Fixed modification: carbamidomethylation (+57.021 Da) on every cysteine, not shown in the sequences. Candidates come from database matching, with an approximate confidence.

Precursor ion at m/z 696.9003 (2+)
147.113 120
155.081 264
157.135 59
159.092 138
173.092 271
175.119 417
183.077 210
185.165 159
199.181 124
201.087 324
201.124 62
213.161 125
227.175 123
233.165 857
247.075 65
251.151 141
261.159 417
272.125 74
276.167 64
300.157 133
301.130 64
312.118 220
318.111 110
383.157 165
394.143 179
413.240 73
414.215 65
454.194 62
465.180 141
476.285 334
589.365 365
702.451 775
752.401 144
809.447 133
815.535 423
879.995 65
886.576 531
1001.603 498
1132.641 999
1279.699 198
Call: IFMDAILLSLTR
ID confidence: 99%
PTMs: none
Molecular formula: C64H109N15O17S
Bond coverage: 10 of 11
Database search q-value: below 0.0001
Protein: Protein O-glucosyltransferase 2 (POGLUT2, Q6UW63)
Position in protein: 212-223
Annotation:
1132.641,y10
233.165,a2
702.451,y6
886.576,y8
1001.603,y9
815.535,y7
175.119,y1
261.159,b2
589.365,y5
476.285,y4
1279.699,y11
394.143,int(FMD)
465.180,int(FMDA)
300.157,int(DAI)
199.181,int(IL-CO)
227.175,int(IL)
318.111,int(MDA)
413.240,int(DAIL)
247.075,int(MD)
276.167,y2
201.124,int(LS)

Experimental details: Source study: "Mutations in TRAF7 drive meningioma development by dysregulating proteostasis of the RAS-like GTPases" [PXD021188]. The biological source of the sample is Homo sapiens. Sample details: material: primary meningeal cells; extract: tryptic digest, total proteome. The digesting enzyme was trypsin. Which instrument? Q Exactive HF.